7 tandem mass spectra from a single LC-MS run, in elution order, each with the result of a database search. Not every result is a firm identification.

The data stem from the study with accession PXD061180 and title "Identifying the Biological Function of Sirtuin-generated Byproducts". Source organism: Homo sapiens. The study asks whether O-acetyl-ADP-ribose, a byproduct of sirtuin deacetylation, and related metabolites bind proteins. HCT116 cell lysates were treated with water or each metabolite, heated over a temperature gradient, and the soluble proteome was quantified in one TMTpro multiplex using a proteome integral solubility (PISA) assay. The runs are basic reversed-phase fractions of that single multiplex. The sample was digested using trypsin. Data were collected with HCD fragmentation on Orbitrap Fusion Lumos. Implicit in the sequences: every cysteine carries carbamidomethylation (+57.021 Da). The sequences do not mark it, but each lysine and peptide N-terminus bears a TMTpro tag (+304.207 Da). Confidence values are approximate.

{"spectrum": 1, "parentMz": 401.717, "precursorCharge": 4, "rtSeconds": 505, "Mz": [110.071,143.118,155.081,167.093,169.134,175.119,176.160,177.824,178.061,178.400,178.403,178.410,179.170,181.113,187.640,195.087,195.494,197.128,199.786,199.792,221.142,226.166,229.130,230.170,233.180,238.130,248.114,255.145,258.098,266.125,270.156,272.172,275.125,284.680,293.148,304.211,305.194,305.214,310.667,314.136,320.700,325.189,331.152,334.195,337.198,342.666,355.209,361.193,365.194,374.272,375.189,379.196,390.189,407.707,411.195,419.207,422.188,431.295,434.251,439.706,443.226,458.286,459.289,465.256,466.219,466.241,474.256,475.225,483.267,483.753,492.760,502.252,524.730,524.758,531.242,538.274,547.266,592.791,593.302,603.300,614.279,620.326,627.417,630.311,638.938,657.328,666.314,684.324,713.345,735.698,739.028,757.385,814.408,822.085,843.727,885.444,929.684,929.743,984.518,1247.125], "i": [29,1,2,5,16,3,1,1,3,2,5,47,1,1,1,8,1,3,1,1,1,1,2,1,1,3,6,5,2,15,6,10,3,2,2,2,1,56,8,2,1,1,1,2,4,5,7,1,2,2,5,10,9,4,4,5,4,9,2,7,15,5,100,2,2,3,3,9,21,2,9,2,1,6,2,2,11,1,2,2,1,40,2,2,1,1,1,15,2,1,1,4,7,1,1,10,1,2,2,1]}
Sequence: PGPVAGHHQM(+15.99)PR
How sure: 0.99
Not ruled out: n/a
Matched intensity: 67%
Assignments: b2 (459.289) | whole tag (305.214) | y5-CH4SO (620.326) | imm(H) (110.071) | y4-CH4SO (483.267) | y5 (684.324) | y8-CH4SO^2+ (443.226) | int. AGH (266.125) | y4 (547.266) | y2 (272.172) | y6-CH4SO^2+ (379.196) | y8-CH4SO (885.444) | a2 (431.295) | y8^2+ (475.225) | y9-CH4SO^2+ (492.760) | y5-CH4SO^2+ (310.667) | y7-CH4SO (814.408) | y3-CH4SO (355.209) | y7^2+ (439.706) | y9^2+ (524.758) | y5^2+ (342.666) | y3 (419.207) | y2-NH3 (255.145) | y6^2+ (411.195) | y7-CH4SO^2+ (407.707) | y6-CH4SO (757.385) | y1 (175.119) | int. VAGH (365.194) | y9-CH4SO (984.518) | a1 (374.272) | int. GPVA (325.189)

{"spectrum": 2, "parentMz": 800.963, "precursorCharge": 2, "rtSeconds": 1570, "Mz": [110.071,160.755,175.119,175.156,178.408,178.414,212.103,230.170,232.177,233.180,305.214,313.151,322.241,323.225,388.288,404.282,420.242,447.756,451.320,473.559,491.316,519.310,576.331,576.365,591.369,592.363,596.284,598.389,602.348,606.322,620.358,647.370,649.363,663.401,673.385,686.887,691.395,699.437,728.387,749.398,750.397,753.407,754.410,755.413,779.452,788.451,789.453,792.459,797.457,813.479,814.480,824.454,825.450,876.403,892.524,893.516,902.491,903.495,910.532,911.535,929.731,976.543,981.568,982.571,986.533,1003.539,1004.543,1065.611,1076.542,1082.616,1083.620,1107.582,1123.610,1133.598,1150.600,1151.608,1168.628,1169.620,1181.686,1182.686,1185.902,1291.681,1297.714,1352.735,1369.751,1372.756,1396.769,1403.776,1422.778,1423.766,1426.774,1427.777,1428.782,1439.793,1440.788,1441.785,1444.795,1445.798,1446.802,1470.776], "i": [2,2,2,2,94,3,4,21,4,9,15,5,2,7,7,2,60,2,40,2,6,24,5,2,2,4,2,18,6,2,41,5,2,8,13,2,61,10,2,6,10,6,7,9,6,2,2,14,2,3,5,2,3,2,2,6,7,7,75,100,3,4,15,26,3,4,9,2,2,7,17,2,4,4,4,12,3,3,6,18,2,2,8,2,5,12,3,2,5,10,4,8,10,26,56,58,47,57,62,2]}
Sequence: DVTAPNTFK
How sure: 0.99
Not ruled out: n/a
Matched intensity: 34%
Assignments: y5 (910.532) | b4 (691.395) | b1 (420.242) | b3 (620.358) | y1 (451.320) | b2 (519.310) | y2 (598.389) | whole tag (305.214) | y6 (981.568) | b4-H2O (673.385) | y3 (699.437) | a4 (663.401) | b6 isotope (903.495) | b6 (902.491) | y7 (1082.616) | a2 (491.316) | b3-H2O (602.348) | y8 (1181.686) | int. PNT (313.151) | b7 (1003.539) | b8 (1150.600) | a3 (592.363) | y4 (813.479) | b5 isotope (789.453) | b5 (788.451) | y5-H2O (892.524)

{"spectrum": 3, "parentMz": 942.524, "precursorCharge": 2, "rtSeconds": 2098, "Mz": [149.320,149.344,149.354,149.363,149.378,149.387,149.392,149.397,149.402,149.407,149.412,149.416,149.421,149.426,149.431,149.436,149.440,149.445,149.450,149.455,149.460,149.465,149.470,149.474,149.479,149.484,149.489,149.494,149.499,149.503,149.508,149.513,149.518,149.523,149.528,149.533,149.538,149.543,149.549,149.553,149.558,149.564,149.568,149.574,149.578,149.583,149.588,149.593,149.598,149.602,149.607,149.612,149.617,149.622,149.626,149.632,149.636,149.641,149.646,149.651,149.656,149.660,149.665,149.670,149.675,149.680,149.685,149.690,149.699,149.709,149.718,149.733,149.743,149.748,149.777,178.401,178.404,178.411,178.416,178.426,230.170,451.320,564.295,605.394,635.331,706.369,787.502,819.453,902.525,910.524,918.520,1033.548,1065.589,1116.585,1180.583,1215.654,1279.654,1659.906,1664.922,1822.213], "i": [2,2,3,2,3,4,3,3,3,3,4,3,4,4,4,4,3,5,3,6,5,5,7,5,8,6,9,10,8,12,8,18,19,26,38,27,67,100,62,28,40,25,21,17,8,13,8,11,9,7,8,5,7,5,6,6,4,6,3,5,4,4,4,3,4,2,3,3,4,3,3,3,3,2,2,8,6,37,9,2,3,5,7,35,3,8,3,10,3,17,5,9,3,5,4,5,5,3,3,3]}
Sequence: SGDAAIVDM(+15.99)VPGK
How sure: 0.80
Not ruled out: n/a
Assignments: y3 (605.394) | prec-CH4SO^2+ (910.524) | b6 (819.453) | b8 (1033.548) | b5 (706.369) | b3 (564.295) | b10-CH4SO (1215.654) | b9-CH4SO (1116.585) | b7 (918.520) | y1 (451.320) | b10 (1279.654) | b9 (1180.583) | b4 (635.331) | y6-CH4SO (902.525) | y5-CH4SO (787.502) | y7 (1065.589)

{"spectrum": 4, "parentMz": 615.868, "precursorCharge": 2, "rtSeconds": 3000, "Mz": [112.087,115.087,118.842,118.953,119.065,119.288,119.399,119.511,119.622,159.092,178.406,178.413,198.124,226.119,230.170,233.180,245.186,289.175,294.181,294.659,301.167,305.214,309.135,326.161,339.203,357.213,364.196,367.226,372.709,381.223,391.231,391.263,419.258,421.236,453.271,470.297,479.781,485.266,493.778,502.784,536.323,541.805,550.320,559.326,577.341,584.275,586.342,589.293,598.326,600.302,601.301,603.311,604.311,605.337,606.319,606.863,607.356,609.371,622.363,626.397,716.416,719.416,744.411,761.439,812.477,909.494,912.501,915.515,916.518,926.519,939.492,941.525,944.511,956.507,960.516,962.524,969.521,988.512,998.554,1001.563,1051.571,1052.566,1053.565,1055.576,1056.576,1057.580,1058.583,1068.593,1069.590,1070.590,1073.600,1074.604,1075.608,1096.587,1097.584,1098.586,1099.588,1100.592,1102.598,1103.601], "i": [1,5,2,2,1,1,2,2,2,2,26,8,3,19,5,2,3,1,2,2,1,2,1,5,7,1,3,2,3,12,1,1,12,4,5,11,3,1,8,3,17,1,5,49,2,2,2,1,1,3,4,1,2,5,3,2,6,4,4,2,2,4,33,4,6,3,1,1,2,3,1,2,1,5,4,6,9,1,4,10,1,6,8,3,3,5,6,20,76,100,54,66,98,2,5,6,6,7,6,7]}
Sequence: NWRPQLL
How sure: 0.45
Not ruled out: n/a
Assignments: b3-NH3 (744.411) | b1 (419.258) | y4 (470.297) | b5-NH3 (969.521) | b5^2+ (493.778) | y6 (812.477) | prec-NH3^2+ (607.356) | b2 (605.337) | b6^2+ (550.320) | y4-NH3 (453.271) | b4-NH3^2+ (421.236) | b3 (761.439) | y5-NH3 (609.371) | y2 (245.186) | y5 (626.397) | imm(W) (159.092) | a2 (577.341) | prec-H2O^2+ (606.863) | whole tag (305.214) | b5-NH3^2+ (485.266) | a1 (391.263) | b6-NH3^2+ (541.805) | imm(R-NH3) (112.087)

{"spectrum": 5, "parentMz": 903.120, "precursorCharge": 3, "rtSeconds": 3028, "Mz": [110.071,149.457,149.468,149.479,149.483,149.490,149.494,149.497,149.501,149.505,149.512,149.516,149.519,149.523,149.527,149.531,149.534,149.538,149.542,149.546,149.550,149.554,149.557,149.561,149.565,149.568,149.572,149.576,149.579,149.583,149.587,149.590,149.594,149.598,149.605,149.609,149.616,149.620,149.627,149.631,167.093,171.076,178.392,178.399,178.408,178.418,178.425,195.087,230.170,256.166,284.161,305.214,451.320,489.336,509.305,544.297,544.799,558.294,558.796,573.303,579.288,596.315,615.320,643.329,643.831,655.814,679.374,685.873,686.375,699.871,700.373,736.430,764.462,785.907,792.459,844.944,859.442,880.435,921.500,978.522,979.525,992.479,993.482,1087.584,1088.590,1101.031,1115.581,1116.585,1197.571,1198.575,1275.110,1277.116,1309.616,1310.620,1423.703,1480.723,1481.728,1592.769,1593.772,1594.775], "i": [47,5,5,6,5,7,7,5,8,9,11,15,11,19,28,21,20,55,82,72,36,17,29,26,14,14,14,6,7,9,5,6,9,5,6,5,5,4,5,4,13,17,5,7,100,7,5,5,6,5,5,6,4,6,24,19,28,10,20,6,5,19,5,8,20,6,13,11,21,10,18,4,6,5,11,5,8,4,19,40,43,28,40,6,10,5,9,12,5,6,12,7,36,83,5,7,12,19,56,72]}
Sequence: GFP(+15.99)GLEGHP(+15.99)GLP(+15.99)GFP(+15.99)GPEGPP(+15.99)GPR
How sure: 0.35
Not ruled out: n/a
Assignments: imm(H) (110.071) | b7 isotope (979.525) | b7 (978.522) | y13 (1309.616) | y10 (992.479) | b2 (509.305) | y6 (596.315) | y16 (1592.769) | b6 (921.500) | b4 (679.374) | b8 isotope (1116.585) | b5 (792.459) | b8^2+ (558.294) | b11^2+ (699.871) | b8 (1115.581) | b10^2+ (643.329) | a5 (764.462) | whole tag (305.214) | a8 (1087.584) | y6-NH3 (579.288)

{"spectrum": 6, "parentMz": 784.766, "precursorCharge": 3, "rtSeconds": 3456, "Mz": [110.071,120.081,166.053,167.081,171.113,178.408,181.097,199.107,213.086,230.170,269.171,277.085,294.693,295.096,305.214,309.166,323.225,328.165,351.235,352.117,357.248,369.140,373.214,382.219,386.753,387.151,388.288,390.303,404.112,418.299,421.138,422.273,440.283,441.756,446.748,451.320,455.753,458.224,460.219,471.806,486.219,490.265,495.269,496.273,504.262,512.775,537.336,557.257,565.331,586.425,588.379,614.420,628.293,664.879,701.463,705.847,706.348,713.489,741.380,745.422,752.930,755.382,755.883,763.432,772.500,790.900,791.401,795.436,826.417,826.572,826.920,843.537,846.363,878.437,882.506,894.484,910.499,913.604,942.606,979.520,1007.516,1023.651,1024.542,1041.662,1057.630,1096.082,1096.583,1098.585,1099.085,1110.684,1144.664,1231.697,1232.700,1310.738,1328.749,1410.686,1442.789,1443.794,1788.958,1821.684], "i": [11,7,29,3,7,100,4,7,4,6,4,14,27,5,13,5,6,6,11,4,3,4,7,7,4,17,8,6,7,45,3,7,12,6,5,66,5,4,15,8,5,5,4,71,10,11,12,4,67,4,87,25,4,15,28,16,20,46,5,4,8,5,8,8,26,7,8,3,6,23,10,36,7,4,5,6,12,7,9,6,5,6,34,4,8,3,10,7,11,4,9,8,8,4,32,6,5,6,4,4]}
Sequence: PYPTFNPSSDVAALHK
How sure: 0.99
Not ruled out: n/a
Matched intensity: 49%
Assignments: y2 (588.379) | b2 (565.331) | y1 (451.320) | y5 (843.537) | b6 (1024.542) | y10 (1328.749) | y3 (701.463) | y2^2+ (294.693) | y4 (772.500) | int. PSSD (387.151) | y10^2+ (664.879) | int. PTFN (460.219) | whole tag (305.214) | b5 (910.499) | a2 (537.336) | y3^2+ (351.235) | imm(H) (110.071) | y8 (1144.664) | y6 (942.606) | y9 isotope (1232.700) | y9 (1231.697) | y6^2+ (471.806) | b4 (763.432) | y7 (1057.630) | int. PT (199.107) | int. VA (171.113) | y5^2+ (422.273) | imm(F) (120.081) | y11 isotope (1443.794) | b10 (1410.686) | y14^2+ (894.484) | y11 (1442.789) | b6-NH3 (1007.516) | a5 (882.506) | int. PSSDV (486.219) | y4^2+ (386.753) | int. PSSDVA (557.257) | int. PT-H2O (181.097) | b4-H2O (745.422) | y10-H2O (1310.738) | y12^2+ (795.436)

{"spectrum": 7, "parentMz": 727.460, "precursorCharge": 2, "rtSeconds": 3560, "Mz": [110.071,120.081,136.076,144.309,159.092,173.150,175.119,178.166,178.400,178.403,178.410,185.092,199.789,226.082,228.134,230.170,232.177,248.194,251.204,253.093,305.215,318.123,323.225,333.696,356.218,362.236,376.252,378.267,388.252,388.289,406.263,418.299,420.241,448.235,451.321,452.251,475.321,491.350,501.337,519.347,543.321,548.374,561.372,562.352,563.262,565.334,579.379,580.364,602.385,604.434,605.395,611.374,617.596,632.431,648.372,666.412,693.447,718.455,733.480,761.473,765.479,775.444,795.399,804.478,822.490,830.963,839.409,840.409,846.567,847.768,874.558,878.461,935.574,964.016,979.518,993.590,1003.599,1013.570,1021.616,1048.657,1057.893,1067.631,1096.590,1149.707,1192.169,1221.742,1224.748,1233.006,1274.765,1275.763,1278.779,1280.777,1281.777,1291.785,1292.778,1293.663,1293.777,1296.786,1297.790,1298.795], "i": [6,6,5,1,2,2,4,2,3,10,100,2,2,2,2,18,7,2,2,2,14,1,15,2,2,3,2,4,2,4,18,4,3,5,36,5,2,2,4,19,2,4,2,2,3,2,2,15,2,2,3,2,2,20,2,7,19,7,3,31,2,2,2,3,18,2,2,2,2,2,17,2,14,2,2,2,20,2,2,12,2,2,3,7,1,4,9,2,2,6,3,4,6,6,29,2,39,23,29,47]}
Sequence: TLLELEK
How sure: 0.99
Not ruled out: n/a
Matched intensity: 36%
Assignments: y1 (451.321) | b4 (761.473) | b6 (1003.599) | b3 (632.431) | b2 (519.347) | y3 (693.447) | b1 (406.263) | y4 (822.490) | b5 (874.558) | y2 (580.364) | y5 (935.574) | whole tag (305.215) | y6 (1048.657) | prec-H2O^2+ (718.455) | a1 (378.267) | b2-H2O (501.337) | y4-H2O (804.478) | a4 (733.480) | a3 (604.434) | a2 (491.350) | y2-H2O (562.352) | a5 (846.567) | int. LLE (356.218)